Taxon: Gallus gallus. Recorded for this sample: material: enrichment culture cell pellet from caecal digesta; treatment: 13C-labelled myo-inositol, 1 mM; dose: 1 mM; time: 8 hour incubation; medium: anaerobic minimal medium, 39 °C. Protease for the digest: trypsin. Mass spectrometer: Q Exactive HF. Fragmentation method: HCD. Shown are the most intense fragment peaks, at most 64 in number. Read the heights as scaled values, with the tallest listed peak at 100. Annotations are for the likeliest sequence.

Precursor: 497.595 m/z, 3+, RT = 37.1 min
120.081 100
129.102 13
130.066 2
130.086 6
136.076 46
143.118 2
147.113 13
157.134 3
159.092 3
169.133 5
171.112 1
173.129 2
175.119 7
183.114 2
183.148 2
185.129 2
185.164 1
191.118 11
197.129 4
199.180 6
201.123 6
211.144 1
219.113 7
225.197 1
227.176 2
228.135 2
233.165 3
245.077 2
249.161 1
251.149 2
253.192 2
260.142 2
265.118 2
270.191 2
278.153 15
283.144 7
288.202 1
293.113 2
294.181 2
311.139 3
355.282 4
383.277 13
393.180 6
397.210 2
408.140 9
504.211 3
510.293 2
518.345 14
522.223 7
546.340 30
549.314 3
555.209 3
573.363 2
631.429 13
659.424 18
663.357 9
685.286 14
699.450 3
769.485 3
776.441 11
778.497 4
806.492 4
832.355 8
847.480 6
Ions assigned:
- 147.113: y1 +K
- 278.153: y2 +M
- 393.180: y3 +D
- 522.223: y4 +E
- 685.286: y5 +Y
- 832.355: y6 +F
- 270.191: b2 +RL
- 383.277: b3 +L
- 546.340: b4 +Y
- 659.424: b5 +L
- 806.492: b6 +F
- 129.102: y1-H2O
- 130.086: y1-NH3
- 260.142: y2-H2O
- 504.211: y4-H2O
- 355.282: a3
- 518.345: a4
- 631.429: a5
- 778.497: a6
- 199.180: internal-LL-CO
- 227.176: internal-LL
- 245.077: internal-ED
- 265.118: internal-YE-CO
- 283.144: internal-FY-CO
- 293.113: internal-YE
- 311.139: internal-FY
- 408.140: internal-YED
- 555.209: internal-FYED
- 120.081: F immonium
- 136.076: Y immonium
Matches:
* RLLYLFYEDMK (about even, 50%)
* RILYLFYEDMK (about even, 50%)
The sequence fits with Ile and with Leu.
Measured neutral mass: 1489.763 Da